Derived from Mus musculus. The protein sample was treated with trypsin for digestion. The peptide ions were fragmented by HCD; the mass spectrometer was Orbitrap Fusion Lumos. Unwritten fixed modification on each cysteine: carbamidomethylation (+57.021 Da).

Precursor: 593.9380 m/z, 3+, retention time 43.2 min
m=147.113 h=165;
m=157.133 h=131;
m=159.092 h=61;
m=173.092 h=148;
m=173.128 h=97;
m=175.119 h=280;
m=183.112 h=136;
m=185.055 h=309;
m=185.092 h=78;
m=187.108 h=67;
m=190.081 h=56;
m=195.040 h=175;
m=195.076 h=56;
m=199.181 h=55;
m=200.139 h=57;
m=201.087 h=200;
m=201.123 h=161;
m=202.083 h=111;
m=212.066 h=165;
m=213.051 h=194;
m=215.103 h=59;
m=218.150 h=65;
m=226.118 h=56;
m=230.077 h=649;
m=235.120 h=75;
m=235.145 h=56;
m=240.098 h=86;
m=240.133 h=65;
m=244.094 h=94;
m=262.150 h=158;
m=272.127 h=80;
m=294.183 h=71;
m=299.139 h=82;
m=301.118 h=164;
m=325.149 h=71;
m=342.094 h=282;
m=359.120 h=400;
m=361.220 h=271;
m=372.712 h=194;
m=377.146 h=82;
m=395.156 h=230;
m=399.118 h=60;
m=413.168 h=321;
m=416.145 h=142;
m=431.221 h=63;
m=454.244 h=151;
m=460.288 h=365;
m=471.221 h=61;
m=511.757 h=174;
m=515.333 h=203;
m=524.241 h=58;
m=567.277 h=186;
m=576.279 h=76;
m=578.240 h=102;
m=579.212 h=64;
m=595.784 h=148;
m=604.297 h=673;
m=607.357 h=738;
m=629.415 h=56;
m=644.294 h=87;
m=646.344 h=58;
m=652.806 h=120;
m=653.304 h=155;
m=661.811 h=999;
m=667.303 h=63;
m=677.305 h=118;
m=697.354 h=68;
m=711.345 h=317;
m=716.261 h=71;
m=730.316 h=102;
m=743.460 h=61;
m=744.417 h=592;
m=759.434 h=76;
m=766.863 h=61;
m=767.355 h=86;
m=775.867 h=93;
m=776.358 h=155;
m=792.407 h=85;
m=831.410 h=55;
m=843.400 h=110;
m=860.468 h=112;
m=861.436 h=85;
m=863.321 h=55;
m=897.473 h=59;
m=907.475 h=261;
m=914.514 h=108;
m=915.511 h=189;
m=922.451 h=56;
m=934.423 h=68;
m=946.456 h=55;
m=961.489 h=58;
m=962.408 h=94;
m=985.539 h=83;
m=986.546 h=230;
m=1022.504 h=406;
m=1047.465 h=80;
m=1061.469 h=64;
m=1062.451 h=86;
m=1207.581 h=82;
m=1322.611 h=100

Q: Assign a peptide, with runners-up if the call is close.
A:
1. DNEVDGQDYHFVVSR (0.99)

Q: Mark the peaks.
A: 661.811 [y11(2+)], 607.357 [y5], 604.297 [y10(2+)], 230.077 [b2], 744.417 [y6], 1022.504 [y8], 359.120 [b3], 460.288 [y4], 711.345 [y12(2+)], 342.094 [b3-NH3], 175.119 [y1], 361.220 [y3], 907.475 [y7], 372.712 [y6(2+)], 213.051 [b2-NH3], 567.277 [y9-NH3(2+)], 511.757 [y8(2+)], 212.066 [b2-H2O], 262.150 [y2], 653.304 [y11-NH3(2+)], 454.244 [y7(2+)], 595.784 [y10-NH3(2+)], 416.145 [internal DGQD], 652.806 [y11-H2O(2+)], 202.083 [a2], 1322.611 [y11], 244.094 [internal NE], 775.867 [y13(2+)], 767.355 [y13-NH3(2+)], 1207.581 [y10], 272.127 [internal VDG], 187.108 [internal VS], 766.863 [y13-H2O(2+)], 215.103 [internal VD]

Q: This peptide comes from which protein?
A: Disks large homolog 3 (Dlg3, P70175), residues 697 to 711.

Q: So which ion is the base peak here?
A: m/z 661.811 is labelled y11(2+), which refers to the last 11 residues (DGQDYHFVVSR), charge 2+.